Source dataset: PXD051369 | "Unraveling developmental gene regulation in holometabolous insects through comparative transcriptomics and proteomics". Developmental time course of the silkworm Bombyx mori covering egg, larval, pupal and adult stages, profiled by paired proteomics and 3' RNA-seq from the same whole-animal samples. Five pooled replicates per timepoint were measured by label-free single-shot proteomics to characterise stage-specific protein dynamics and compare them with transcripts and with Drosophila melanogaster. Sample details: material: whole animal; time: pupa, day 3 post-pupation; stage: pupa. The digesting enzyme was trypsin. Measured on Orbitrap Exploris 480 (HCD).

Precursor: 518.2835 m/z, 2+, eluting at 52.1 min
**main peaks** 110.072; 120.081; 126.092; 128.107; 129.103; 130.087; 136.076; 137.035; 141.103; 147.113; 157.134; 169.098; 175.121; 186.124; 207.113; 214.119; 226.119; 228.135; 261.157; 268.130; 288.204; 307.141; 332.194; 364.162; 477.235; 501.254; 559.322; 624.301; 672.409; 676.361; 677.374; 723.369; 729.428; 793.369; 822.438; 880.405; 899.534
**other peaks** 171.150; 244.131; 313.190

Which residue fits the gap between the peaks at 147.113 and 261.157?
The match is asparagine (N): gap 114.044, residue mass 114.043.

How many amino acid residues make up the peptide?
Peptide length = 9 residues.

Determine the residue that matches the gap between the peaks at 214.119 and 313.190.
The peaks are 99.071 apart, matching valine (V) with residue mass 99.068.

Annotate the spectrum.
{"147.113": "y1", "261.157": "y2", "477.235": "y4", "624.301": "y5", "723.369": "y6", "822.438": "y7", "214.119": "b2", "313.190": "b3", "559.322": "b5", "129.103": "y1-H2O", "130.087": "y1-NH3", "244.131": "y2-NH3", "186.124": "a2", "120.081": "imm(F)"}

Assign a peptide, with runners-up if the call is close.
NVVVFSENK (confidence 0.90)